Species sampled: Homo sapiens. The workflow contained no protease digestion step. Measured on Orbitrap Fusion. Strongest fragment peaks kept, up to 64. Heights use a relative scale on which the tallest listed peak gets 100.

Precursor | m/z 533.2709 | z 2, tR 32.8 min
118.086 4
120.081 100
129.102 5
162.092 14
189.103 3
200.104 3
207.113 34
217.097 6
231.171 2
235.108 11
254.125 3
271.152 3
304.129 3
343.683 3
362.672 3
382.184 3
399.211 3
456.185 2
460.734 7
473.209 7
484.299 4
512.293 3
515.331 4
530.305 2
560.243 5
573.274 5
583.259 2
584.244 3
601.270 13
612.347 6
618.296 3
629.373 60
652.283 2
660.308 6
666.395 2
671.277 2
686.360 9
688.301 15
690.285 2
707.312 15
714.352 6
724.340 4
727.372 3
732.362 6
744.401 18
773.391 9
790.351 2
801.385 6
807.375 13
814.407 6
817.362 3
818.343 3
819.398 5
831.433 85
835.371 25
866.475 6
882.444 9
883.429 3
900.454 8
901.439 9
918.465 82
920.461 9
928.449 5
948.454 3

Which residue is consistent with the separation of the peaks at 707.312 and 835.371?
A gap of 128.059 fits glutamine (Q), residue mass 128.059.

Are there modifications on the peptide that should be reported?
No, none.

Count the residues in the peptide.
Peptide length = 9 residues.

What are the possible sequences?
1) FSSDNRQIV (confidence 99%)

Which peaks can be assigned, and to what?
| m/z | ion |
|---|---|
| 118.086 | y1 |
| 231.171 | y2 |
| 515.331 | y4 |
| 629.373 | y5 |
| 744.401 | y6 |
| 831.433 | y7 |
| 918.465 | y8 |
| 235.108 | b2 |
| 707.312 | b6 |
| 835.371 | b7 |
| 948.454 | b8 |
| 612.347 | y5-17 |
| 727.372 | y6-17 |
| 814.407 | y7-17 |
| 900.454 | y8-18 |
| 901.439 | y8-17 |
| 217.097 | b2-18 |
| 304.129 | b3-18 |
| 690.285 | b6-17 |
| 817.362 | b7-18 |
| 818.343 | b7-17 |
| 207.113 | a2 |
| 807.375 | a7 |
| 920.461 | a8 |
| 271.152 | int. NR |
| 399.211 | int. NRQ |
| 473.209 | int. SDNR |
| 512.293 | int. NRQI |
| 120.081 | immonium F |